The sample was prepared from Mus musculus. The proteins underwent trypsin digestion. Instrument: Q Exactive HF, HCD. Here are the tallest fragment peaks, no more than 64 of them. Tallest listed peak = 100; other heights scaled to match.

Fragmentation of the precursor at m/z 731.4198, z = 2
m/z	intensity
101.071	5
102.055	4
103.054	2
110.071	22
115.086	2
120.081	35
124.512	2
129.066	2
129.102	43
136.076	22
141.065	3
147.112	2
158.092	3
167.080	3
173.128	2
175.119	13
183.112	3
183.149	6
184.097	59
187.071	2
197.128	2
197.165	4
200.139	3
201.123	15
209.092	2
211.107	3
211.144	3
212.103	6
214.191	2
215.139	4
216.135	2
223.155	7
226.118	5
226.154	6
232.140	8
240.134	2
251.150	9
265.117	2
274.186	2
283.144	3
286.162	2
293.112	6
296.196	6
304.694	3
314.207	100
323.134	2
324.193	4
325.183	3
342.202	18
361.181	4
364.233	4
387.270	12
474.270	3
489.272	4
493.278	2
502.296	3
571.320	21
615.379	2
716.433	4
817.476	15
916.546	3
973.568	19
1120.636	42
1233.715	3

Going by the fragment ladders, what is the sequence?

Precursor m/z 731.4198 at 2+ works out to 1460.825 Da neutral mass.

y fragments, read from the C-terminus, starting with one water and one proton (19.018):
y1 175.119: +156.101 = R
y2 274.186: +99.067 = V
y3 387.270: +113.084 = L/I
y4 502.296: +115.026 = D
y5 615.379: +113.083 = L/I
y6 716.433: +101.054 = T
y7 817.476: +101.043 = T
y8 916.546: +99.070 = V
y9 973.568: +57.022 = G
y10 1120.636: +147.068 = F
y11 1233.715: +113.079 = L/I
Last y ion to whole peptide (MH+): 228.12 = perhaps D + L/I, or E + V (order unknown)

b series | from N-terminus | start H+ (1.007):
b? 342.202: +341.195 = an open gap
b? 489.272: +147.070 = F

Partial sequence: (228.12 Da)LFGVTTLDLVR. L is written for L/I.

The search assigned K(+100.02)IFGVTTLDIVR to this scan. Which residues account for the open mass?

Gap 228.12 -> K(+100.02) (228.111)
Its calculated mass is 1460.824 Da, and the precursor gives 1460.825.

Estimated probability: 0.90
Peaks accounted for: 120.081 immonium F, 158.092 y1-NH3, 175.119 y1, 197.128 internal-TL-H2O, 201.123 a1, 215.139 internal-TL, 274.186 y2, 314.207 a2, 324.193 b2-H2O, 342.202 b2, 387.270 y3, 489.272 b3, 502.296 y4, 615.379 y5, 716.433 y6, 817.476 y7, 916.546 y8, 973.568 y9, 1120.636 y10, 1233.715 y11